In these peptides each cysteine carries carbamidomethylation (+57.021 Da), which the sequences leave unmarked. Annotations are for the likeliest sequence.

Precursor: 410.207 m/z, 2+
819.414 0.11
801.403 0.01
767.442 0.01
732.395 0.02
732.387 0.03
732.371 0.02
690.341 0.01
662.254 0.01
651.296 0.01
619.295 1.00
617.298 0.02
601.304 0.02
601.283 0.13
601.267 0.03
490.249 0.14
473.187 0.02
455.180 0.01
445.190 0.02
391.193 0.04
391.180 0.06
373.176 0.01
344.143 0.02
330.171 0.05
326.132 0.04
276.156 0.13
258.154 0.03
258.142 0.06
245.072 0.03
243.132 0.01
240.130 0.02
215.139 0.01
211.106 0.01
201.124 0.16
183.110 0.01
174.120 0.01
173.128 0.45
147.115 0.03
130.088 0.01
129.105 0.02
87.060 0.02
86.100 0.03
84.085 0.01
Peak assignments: 147.115: y1; 276.156: y2; 391.180: y3; 490.249: y4; 619.295: y5; 732.371: y6; 201.124: b2; 330.171: b3; 130.088: y1-NH3; 258.142: y2-H2O; 373.176: y3-H2O; 601.283: y5-H2O; 183.110: b2-H2O; 173.128: a2; 819.414: precursor; 473.187: internal EVDE
Candidate: SLEVDEK, high
Modifications: none
Share of listed intensity explained: 82%
Bond coverage: 6 of 6
Neutral mass: 818.399 Da
Order not fixed by the main ion series: none

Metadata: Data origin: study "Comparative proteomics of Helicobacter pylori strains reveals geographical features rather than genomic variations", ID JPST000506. Sample conditions: organism: Helicobacter pylori. Protease used: trypsin.